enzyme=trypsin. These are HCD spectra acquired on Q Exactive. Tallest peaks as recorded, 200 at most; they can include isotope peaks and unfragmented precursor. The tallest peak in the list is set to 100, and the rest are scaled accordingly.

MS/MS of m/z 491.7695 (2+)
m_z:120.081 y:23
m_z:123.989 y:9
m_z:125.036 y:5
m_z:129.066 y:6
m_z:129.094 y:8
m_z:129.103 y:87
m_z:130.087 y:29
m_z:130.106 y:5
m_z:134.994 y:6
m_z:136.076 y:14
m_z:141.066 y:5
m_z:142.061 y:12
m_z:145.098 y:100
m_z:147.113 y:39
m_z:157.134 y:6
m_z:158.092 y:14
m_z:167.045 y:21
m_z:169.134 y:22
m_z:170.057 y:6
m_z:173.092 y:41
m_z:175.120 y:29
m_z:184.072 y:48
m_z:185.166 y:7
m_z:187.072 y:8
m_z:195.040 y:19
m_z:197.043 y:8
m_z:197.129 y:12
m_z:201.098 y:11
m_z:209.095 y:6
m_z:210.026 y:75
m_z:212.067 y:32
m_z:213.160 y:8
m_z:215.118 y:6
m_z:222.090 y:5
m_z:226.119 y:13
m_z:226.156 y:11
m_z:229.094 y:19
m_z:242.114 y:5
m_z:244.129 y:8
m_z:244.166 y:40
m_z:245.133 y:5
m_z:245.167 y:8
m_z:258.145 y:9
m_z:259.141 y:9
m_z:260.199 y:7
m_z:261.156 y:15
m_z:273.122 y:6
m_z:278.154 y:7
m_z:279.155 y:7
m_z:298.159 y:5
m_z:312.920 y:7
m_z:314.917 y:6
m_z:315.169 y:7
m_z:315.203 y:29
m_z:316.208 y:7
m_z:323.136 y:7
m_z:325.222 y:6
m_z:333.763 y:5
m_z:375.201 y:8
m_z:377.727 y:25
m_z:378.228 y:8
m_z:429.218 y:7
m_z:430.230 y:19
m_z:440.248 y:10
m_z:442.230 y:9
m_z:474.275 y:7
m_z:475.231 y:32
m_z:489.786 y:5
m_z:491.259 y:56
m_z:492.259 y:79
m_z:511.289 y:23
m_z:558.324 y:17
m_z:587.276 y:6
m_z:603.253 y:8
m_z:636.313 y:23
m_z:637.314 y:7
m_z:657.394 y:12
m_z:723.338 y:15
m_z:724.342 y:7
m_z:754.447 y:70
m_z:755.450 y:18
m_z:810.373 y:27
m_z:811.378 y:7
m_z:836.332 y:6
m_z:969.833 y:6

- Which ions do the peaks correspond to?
  147.113 y1 +K
244.166 y2 +P
315.203 y3 +A
430.230 y4 +D
558.324 y5 +K
657.394 y6 +V
754.447 y7 +P
377.727 y7(2+)
229.094 b2 +NN
129.103 y1-H2O
130.087 y1-NH3
226.156 y2-H2O
212.067 b2-NH3
201.098 a2
315.169 int(KDA)
325.222 int(PVK)
440.248 int(PVKD)
511.289 int(PVKDA)
130.106 y1-H2O iso1
245.167 y2 iso1
316.208 y3 iso1
378.228 y7(2+) iso1
755.450 y7 iso1

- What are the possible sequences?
  NNPVKDAPK
Confidence: confident

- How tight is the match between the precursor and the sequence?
  The deviation from the calculated m/z of 491.7694 is +0.1 ppm.